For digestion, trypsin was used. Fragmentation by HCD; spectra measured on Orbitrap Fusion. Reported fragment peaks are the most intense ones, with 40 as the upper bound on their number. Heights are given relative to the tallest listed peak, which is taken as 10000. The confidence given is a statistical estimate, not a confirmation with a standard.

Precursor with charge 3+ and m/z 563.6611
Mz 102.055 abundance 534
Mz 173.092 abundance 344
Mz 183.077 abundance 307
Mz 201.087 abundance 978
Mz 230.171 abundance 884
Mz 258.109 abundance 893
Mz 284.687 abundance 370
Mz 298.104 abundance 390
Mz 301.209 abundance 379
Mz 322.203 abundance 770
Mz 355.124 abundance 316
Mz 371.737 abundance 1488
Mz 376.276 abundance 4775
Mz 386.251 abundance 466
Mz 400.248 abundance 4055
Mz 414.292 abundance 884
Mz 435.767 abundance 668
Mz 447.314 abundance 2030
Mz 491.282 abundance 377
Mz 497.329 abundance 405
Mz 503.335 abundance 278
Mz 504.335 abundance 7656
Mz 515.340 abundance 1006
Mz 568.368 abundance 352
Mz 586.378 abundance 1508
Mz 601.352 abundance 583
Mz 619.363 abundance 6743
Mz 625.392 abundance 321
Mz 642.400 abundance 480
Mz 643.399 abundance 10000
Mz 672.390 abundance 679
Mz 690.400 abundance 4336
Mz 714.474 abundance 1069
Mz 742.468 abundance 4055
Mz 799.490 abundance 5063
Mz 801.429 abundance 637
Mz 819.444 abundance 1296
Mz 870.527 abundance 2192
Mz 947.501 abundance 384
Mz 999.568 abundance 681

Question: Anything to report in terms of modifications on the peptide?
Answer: Yes; a TMT 6/10/11-plex tag on the N-terminus and a TMT 6/10/11-plex tag on K14.

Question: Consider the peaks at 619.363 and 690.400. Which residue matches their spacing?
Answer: The observed gap, 71.037, agrees with the residue mass of alanine (A), 71.037.

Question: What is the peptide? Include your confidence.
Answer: [TMT6plex]-AITAGVGAEADGAK[TMT6plex]
Est. probability: 0.99
Competing matches: none in contention

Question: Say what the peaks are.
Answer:
m/z 102.055: imm. E
m/z 173.092: int TA
m/z 183.077: int AE-H2O
m/z 201.087: int AE
m/z 230.171: intact tag
m/z 258.109: int GAE
m/z 301.209: b1
m/z 376.276: y1
m/z 414.292: b2
m/z 447.314: y2
m/z 497.329: b3-H2O
m/z 504.335: y3
m/z 515.340: b3
m/z 568.368: b4-H2O
m/z 586.378: b4
m/z 601.352: y4-H2O
m/z 619.363: y4
m/z 625.392: b5-H2O
m/z 643.399: b5
m/z 672.390: y5-H2O
m/z 690.400: y5
m/z 714.474: a6
m/z 742.468: b6
m/z 799.490: b7
m/z 801.429: y6-H2O
m/z 819.444: y6
m/z 870.527: b8
m/z 947.501: y8
m/z 999.568: b9